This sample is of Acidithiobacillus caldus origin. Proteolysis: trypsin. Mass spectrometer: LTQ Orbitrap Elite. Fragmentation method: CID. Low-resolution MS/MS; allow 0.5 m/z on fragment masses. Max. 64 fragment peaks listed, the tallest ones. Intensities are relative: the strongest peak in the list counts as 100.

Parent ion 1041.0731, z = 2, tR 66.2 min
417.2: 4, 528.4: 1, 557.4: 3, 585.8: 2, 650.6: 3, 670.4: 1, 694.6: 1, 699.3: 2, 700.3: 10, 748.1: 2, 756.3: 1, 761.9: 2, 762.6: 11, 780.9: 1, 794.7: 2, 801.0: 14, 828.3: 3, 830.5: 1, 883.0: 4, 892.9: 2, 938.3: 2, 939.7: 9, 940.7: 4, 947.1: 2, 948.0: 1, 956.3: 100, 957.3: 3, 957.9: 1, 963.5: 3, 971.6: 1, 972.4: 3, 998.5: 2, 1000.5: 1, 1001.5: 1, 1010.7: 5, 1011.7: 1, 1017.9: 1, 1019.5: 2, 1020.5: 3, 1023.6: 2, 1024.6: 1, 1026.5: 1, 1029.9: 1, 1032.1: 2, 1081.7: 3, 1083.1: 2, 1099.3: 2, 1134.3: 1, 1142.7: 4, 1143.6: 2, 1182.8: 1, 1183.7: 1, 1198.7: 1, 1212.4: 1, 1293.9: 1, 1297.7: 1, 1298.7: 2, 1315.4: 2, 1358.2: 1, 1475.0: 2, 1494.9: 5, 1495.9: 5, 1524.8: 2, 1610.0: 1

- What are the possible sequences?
  AVPGFDPQSTAAPATLPSLLK - secure

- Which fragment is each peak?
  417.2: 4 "?", 528.4: 1 "?", 557.4: 3 "y5+", 585.8: 2 "?", 650.6: 3 "?", 670.4: 1 "?", 694.6: 1 "?", 699.3: 2 "?", 700.3: 10 "?", 748.1: 2 "y15++", 756.3: 1 "?", 761.9: 2 "?", 762.6: 11 "?", 780.9: 1 "?", 794.7: 2 "?", 801.0: 14 "?", 828.3: 3 "?", 830.5: 1 "?", 883.0: 4 "?", 892.9: 2 "?", 938.3: 2 "?", 939.7: 9 "y9+", 940.7: 4 "y9+ isotope", 947.1: 2 "?", 948.0: 1 "?", 956.3: 100 "y19++", 957.3: 3 "?", 957.9: 1 "?", 963.5: 3 "?", 971.6: 1 "?", 972.4: 3 "?", 998.5: 2 "?", 1000.5: 1 "?", 1001.5: 1 "?", 1010.7: 5 "y10+", 1011.7: 1 "y10+ isotope", 1017.9: 1 "?", 1019.5: 2 "?", 1020.5: 3 "?", 1023.6: 2 "?", 1024.6: 1 "?", 1026.5: 1 "?", 1029.9: 1 "?", 1032.1: 2 "?", 1081.7: 3 "y11+", 1083.1: 2 "?", 1099.3: 2 "?", 1134.3: 1 "?", 1142.7: 4 "b12+", 1143.6: 2 "b12+ isotope", 1182.8: 1 "?", 1183.7: 1 "?", 1198.7: 1 "?", 1212.4: 1 "?", 1293.9: 1 "?", 1297.7: 1 "?", 1298.7: 2 "?", 1315.4: 2 "?", 1358.2: 1 "?", 1475.0: 2 "?", 1494.9: 5 "y15+", 1495.9: 5 "y15+ isotope", 1524.8: 2 "b16+", 1610.0: 1 "?"

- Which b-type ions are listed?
  b12 and b16.

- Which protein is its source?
  L-ornithine N(alpha)-acyltransferase (BAE27_14605, A0A1E7YJ24), residues 189 to 209; it is shared, with other genes numbering 1.